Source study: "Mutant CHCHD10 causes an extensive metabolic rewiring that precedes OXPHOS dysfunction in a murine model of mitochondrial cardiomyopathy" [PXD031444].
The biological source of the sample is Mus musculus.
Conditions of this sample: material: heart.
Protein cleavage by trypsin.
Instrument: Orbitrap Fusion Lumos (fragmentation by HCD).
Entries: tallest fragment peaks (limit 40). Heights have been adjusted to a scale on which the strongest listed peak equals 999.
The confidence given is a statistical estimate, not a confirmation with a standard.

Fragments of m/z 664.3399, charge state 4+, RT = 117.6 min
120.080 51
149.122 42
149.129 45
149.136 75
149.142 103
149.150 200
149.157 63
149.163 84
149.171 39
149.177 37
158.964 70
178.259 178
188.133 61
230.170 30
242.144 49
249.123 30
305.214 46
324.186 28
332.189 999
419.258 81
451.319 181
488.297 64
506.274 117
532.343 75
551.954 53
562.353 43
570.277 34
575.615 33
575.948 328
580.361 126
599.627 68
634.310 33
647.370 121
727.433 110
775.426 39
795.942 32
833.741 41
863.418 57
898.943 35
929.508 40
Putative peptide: (+304.21)-NLDQEQLSQVLDAMFEK(+304.21), carrying a calcium ion in place of two protons (+37.947 Da) at an undetermined site (prob. 90%)
Protein match: cAMP-dependent protein kinase type II-alpha regulatory subunit (Prkar2a, P12367) | Position in protein: 139-155
Fragment assignments: Imm-F (120.080) | intact tag (305.214) | b1 (419.258) | y1 (451.319) | b2 (532.343) | y2-H2O (562.353) | y2 (580.361) | b3 (647.370) | y3 (727.433) | b4 (775.426) | y5 (929.508)